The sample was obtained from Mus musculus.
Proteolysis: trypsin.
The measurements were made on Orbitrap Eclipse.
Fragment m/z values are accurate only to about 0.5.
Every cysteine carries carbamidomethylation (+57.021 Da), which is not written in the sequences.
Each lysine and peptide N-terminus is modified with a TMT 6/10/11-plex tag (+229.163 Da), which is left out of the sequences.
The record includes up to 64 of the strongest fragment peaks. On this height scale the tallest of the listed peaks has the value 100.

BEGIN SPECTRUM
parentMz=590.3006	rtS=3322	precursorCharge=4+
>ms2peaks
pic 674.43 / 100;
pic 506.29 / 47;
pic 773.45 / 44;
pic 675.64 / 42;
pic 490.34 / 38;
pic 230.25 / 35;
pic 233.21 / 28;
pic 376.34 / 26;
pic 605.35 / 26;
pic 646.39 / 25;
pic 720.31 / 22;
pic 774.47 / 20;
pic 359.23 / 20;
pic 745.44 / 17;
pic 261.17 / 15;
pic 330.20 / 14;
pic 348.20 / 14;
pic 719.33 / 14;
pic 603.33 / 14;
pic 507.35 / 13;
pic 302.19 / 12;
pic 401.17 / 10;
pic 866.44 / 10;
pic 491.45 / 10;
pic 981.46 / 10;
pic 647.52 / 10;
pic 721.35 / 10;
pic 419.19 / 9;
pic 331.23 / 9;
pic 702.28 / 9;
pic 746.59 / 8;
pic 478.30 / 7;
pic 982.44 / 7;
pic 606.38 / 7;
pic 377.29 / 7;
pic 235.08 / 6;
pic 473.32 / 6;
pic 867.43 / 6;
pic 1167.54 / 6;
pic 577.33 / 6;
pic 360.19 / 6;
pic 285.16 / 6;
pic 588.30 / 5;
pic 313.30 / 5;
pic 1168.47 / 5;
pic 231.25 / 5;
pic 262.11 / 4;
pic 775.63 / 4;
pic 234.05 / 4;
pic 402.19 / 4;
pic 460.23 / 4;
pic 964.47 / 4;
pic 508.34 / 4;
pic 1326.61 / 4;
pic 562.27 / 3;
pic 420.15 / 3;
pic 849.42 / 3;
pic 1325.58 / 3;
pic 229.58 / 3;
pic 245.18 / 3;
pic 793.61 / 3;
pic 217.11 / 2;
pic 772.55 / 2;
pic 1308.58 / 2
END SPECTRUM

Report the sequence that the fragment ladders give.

The uncharged mass of the precursor at m/z 590.3006 (4+) is 2357.173 Da.

y ions: C-terminus first, starting mass water plus a proton (19.018):
y1 376.34: +357.32 = K(+229.16)
y2 490.34: +114.00 = N
y3 605.35: +115.01 = D
y4 719.33: +113.98 = N
y5 866.44: +147.11 = F
y6 981.46: +115.02 = D
y7 1167.54: +186.08 = W
y9 1325.58: +158.04 = possibly A + S, or G + T
Interval from the last y ion to the full peptide (MH+): 1032.60 = residues not identified by this step

Starting from a proton (1.007), the b series reads from the N-terminus:
b1 359.23: +358.22 = E with the terminal +229.16
b2 506.29: +147.06 = F
b3 603.33: +97.04 = P
b4 674.43: +71.10 = A
b5 773.45: +99.02 = V

Between the cleavages of b 773.45 and y 1325.58, by the precursor mass: 260.16 = possibly E + M, or F + L/I, or L/I + M(+15.99), or P + Y

Combined: EFPAV<gap 260.16><gap 158.04>WDFNDNK. These steps give only the mass of each gap.

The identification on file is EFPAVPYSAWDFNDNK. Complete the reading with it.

The gap of 260.16 is PY, calculated 260.116.
The gap of 158.04 is SA, calculated 158.069.
Total: 2357.173 Da calculated, 2357.173 Da from the precursor.

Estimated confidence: very high
Fragment matches:
m/z 302.19: b3^2
m/z 359.23: b1
m/z 376.34: y1
m/z 377.29: y1 M+1
m/z 473.32: y2-NH3
m/z 478.30: a2
m/z 490.34: y2
m/z 491.45: y2 M+1
m/z 506.29: b2
m/z 507.35: b2 M+1
m/z 588.30: y3-NH3
m/z 603.33: b3
m/z 605.35: y3
m/z 606.38: y3 M+1
m/z 646.39: a4
m/z 674.43: b4
m/z 702.28: y4-NH3
m/z 719.33: y4
m/z 773.45: b5
m/z 774.47: b5 M+1
m/z 793.61: y11^2
m/z 849.42: y5-NH3
m/z 866.44: y5
m/z 867.43: y5 M+1
m/z 964.47: y6-NH3
m/z 981.46: y6
m/z 982.44: y6 M+1
m/z 1167.54: y7
m/z 1168.47: y7 M+1
m/z 1308.58: y9-NH3
m/z 1325.58: y9